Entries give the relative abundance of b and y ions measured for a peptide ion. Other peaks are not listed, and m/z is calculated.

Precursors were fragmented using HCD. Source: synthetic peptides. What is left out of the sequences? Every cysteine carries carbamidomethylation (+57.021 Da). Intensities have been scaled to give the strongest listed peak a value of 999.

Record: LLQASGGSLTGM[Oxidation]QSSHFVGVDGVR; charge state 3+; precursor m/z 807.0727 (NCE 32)
175.119 210 y1
227.175 500 b2
274.187 20 y2
331.209 999 y3
355.234 629 b3
426.271 150 b4
446.236 250 y4
493.264 70 y9(2+)
513.303 40 b5
536.780 20 y10(2+)
545.304 80 y5
580.296 30 y11(2+)
602.326 809 y6
627.346 20 b7
644.326 50 y12(2+)
701.394 470 y7
717.843 90 y13(2+)
746.354 410 y14(2+)
796.878 559 y15(2+)
848.462 490 y8
853.420 250 y16(2+)
896.936 180 y17(2+)
925.447 190 y18(2+)
928.510 30 b10
953.957 450 y19(2+)
985.531 300 b11
987.491 30 b20(2+)
997.473 649 y20(2+)
1032.992 460 y21(2+)
1072.553 220 y10
1097.021 80 y22(2+)
1159.585 260 y11
1287.644 140 y12
1434.689 20 b15
1491.701 80 y14
1592.749 60 y15

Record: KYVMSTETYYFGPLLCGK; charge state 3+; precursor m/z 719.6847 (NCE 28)
147.113 40 y1
204.134 81 y2
292.166 10 b2
344.197 353 y6(2+)
364.165 262 y3
372.707 81 y7(2+)
391.234 40 b3
446.241 111 y8(2+)
470.726 50 b8(2+)
477.249 192 y4
522.274 50 b4
527.773 40 y9(2+)
590.333 101 y5
609.307 50 b5
633.789 20 b10(2+)
687.386 575 y6
710.354 101 b6
744.407 999 y7
839.397 111 b7
891.476 787 y8
940.444 282 b8
1054.539 262 y9
1103.508 444 b9
1217.602 30 y10
1266.571 252 b10
1413.640 30 b11
1470.661 10 b12

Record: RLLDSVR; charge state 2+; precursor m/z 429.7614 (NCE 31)
175.119 799 y1
270.192 55 b2
274.187 33 y2
361.219 966 y3
383.277 100 b3
476.246 111 y4
498.303 999 b4
585.336 533 b5
589.330 289 y5
684.404 233 b6
702.414 511 y6

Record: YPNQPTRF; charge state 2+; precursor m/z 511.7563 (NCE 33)
166.086 190 y1
260.648 20 y4(2+)
261.123 120 b2
322.187 50 y2
375.166 80 b3
423.235 60 y3
430.225 809 y7(2+)
520.288 999 y4
648.346 400 y5
762.389 939 y6
859.442 360 y7

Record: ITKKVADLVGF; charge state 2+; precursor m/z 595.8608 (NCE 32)
166.086 879 y1
215.139 220 b2
223.108 999 y2
322.176 120 y3
343.234 30 b3
378.734 100 b7(2+)
435.276 220 b8(2+)
484.811 120 b9(2+)
488.795 30 y9(2+)
539.319 50 y10(2+)
570.397 120 b5
641.434 120 b6
756.461 430 b7
848.488 60 y8
869.545 629 b8
968.614 380 b9
976.583 110 y9
1025.635 90 b10
1077.630 40 y10

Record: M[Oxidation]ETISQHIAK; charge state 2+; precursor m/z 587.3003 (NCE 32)
147.113 270 y1
218.150 410 y2
277.085 639 b2
331.234 170 y3
378.133 300 b3
422.187 70 b7(2+)
449.261 50 y8(2+)
468.293 250 y4
596.352 100 y5
683.383 999 y6
796.468 509 y7
843.367 130 b7
897.515 879 y8
956.451 60 b8
1026.558 150 y9